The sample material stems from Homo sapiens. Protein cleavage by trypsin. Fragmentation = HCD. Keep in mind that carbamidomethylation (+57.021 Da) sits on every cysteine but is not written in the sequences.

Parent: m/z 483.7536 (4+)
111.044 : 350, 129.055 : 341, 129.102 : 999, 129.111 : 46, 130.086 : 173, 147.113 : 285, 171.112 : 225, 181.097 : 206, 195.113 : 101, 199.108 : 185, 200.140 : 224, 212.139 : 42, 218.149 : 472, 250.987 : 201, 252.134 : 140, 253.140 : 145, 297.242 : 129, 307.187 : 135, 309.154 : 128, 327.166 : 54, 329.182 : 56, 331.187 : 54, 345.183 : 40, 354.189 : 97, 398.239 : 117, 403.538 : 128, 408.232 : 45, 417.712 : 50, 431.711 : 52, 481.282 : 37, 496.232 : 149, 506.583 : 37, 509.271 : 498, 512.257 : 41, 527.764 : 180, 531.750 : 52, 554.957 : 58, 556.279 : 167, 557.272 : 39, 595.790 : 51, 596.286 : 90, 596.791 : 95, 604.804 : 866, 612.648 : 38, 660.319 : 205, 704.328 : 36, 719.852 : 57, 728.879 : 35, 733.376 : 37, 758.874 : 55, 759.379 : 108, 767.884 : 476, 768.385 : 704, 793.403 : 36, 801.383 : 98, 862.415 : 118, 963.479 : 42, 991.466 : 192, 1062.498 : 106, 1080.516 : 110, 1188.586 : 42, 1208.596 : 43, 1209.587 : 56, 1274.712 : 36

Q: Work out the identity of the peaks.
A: 147.113 y1 +K | 218.149 y2 +A | 704.328 y7 | 801.383 y8 +P | 527.764 y10^2 +PR | 556.279 y11^2 +G | 1208.596 y12 +P | 604.804 y12^2 | 403.538 y12^3 | 767.884 y15^2 +PTQ | 512.257 y15^3 | 554.957 y16^3 +K | 199.108 b2 +PT | 398.239 b4 +AK | 728.879 b15^2 | 793.403 b16^2 +E | 129.102 y1-H2O | 130.086 y1-NH3 | 200.140 y2-H2O | 329.182 y3-H2O | 595.790 y12-H2O^2 | 596.286 y12-NH3^2 | 660.319 y13-NH3^2 | 758.874 y15-H2O^2 | 759.379 y15-NH3^2 | 181.097 b2-H2O | 252.134 b3-H2O | 354.189 b7-NH3^2 | 171.112 a2 | 309.154 internal PTQ-H2O | 327.166 internal PTQ | 408.232 internal PGPR | 596.791 y12-NH3^2 iso1 | 768.385 y15^2 iso1

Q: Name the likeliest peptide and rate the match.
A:
- PTAKPTQPGPRPGGNEEAK, probability 99%

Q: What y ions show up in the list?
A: y1, y2, y7, y8, y10, y11, y12, y15 and y16.